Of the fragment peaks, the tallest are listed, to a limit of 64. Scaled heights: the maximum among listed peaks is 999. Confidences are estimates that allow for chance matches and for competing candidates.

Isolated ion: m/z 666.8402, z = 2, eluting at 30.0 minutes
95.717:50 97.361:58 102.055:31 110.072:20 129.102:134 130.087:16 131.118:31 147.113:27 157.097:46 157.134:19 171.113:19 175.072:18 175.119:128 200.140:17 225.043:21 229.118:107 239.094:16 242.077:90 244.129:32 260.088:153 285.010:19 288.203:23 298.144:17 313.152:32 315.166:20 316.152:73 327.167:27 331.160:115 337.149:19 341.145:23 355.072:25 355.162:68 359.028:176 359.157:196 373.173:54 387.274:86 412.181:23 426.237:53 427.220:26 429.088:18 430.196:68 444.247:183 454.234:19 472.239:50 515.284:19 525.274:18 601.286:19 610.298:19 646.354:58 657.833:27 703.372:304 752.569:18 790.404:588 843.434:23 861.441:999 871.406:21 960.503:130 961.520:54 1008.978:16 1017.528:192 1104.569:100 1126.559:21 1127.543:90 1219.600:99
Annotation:
- 175.119: y1 +R
- 288.203: y2 +I
- 387.274: y3 +V
- 646.354: y6 +GSD
- 703.372: y7 +G
- 790.404: y8 +S
- 861.441: y9 +A
- 960.503: y10 +V
- 1017.528: y11 +G
- 1104.569: y12 +S
- 1219.600: y13 +N[Deamidated]
- 610.298: y13 2+
- 229.118: b2 +LN[Deamidated]
- 316.152: b3 +S
- 373.173: b4 +G
- 472.239: b5 +V
- 843.434: y9-H2O
- 601.286: y13-H2O 2+
- 298.144: b3-H2O
- 355.162: b4-H2O
- 454.234: b5-H2O
- 525.274: b6-H2O
- 444.247: a5
- 657.833: parent-H2O 2+
- 129.102: int GV-CO
- 157.097: int GV
- 171.113: int VA
- 242.077: int N[Deamidated]SG-H2O
- 244.129: int SGV
- 260.088: int N[Deamidated]SG
- 315.166: int SGVA
- 359.157: int N[Deamidated]SGV
Peptide: LN[Deamidated]SGVASGGSDVIR (confidence 0.99)
Theoretical neutral mass: 1331.6681 Da
Explained intensity: 77%
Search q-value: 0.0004

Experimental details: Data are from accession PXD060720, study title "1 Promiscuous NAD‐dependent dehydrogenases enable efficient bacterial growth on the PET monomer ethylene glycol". Species sampled: Paracoccus denitrificans SD1. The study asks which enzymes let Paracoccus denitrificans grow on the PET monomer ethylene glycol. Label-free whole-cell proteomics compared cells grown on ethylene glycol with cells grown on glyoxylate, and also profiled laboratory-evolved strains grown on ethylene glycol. Conditions of this sample: material: cells. The digest was prepared with trypsin. Fragment spectra were generated by HCD and measured on Orbitrap Exploris 480.